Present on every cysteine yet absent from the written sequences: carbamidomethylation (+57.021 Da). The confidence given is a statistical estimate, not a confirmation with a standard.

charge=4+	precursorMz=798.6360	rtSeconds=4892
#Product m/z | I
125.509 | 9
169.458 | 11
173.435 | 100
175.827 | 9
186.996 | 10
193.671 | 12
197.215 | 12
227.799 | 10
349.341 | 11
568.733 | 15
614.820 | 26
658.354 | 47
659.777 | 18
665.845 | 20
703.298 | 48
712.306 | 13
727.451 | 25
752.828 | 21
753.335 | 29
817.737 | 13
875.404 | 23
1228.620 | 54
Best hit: (pyro)-QTHSCVSEHSSISVLNITPEESKPSEVAR
Estimated probability: 60%
Fragment annotation:
1228.620,y11
703.298,b13-H2O^2
658.354,y6
753.335,b14-NH3^2
614.820,y11^2
875.404,b16^2
752.828,b14-H2O^2
659.777,b12-H2O^2
568.733,b10^2
712.306,b13^2

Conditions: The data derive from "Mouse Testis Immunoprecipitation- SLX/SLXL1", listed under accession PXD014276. Sample source (organism): Mus musculus. The sample: material: testis lysate; treatment: SLX/SLXL1 antibody immunoprecipitation. The peptides result from digestion with trypsin. Precursor fragmentation: HCD.